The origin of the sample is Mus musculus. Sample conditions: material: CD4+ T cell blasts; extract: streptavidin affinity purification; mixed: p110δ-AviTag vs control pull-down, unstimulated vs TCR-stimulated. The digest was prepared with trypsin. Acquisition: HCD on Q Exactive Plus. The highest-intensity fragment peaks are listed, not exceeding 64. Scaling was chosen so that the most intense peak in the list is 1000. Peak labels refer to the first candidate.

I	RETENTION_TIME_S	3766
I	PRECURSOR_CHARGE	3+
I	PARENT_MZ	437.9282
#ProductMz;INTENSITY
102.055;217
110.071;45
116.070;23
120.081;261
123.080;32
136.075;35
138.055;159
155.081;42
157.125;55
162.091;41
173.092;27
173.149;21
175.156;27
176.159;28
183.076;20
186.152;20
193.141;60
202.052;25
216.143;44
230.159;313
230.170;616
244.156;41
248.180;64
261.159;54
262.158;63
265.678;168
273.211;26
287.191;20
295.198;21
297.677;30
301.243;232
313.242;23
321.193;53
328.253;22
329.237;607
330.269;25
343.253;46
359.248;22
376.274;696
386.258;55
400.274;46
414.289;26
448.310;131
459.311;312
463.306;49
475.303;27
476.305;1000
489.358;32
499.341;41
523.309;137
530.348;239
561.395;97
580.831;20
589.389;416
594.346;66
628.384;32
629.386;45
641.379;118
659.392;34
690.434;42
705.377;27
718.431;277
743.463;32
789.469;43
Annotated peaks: y1 +K[+229.1629] = 376.274; y2 +M[+15.9949] = 523.309; y2^2 = 262.158; y3 +A = 594.346; y3^2 = 297.677; b1 +[+229.1629]-V = 329.237; b2 +F = 476.305; b3 +L = 589.389; b4 +E = 718.431; b5 +A = 789.469; y1-NH3 = 359.248; y2-CH4SO = 459.311; y2-CH4SO^2 = 230.159; y3-CH4SO = 530.348; y3-CH4SO^2 = 265.678; y4-CH4SO = 659.392; y4-H2O = 705.377; a1 = 301.243; a2 = 448.310; a3 = 561.395; a4 = 690.434; int FL = 261.159; imm. E = 102.055; imm. F = 120.081; whole tag = 230.170
Call: [+229.1629]-VFLEAM[+15.9949]K[+229.1629]
Estimated probability: 0.99
Could also be: none close
Modifications: a TMT 6/10/11-plex tag on the N-terminus, oxidation on M6 and a TMT 6/10/11-plex tag on K7 | Calculated mass: 1310.7674 Da | Precursor error: -3.5 ppm | Share of listed intensity explained: 80% | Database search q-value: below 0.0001 | From protein: T-cell-specific guanine nucleotide triphosphate-binding protein 1 (Tgtp1, Q62293) | Location: 269-275